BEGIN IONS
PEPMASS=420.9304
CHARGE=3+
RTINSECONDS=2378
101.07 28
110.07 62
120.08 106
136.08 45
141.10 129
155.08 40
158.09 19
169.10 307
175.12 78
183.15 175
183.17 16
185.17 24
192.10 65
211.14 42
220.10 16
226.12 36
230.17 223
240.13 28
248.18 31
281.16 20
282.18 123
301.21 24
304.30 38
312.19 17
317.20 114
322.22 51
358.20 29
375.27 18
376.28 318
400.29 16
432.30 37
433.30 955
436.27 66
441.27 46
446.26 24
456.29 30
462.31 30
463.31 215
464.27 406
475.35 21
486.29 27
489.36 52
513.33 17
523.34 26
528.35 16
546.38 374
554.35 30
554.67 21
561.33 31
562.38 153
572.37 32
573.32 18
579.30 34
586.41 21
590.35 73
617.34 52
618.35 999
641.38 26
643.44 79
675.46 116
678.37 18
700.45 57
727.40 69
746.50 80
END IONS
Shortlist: {"[+229.1629]-SFPGPLGK[+229.1629]": "very strong"}
Elemental formula: C54[13C]8H99N11[15N]2O14
Theoretical neutral mass: 1259.7644 Da
Bond coverage: 7 of 7
Neutral mass: 1259.769 Da
Peak assignments: 618.35: b4; 433.30: y2; 464.27: b2; 546.38: y3; 376.28: y1; 230.17: tag ion; 183.15: internal PL-CO; 317.20: b1; 120.08: Imm-F; 643.44: y4; 590.35: a4; 436.27: a2; 322.22: y4²⁺; 211.14: internal PL; 155.08: internal PG; 561.33: b3; 446.26: b2-H2O

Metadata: The sample was taken from Rattus norvegicus. For digestion, trypsin was used. Setup: Q Exactive HF, HCD.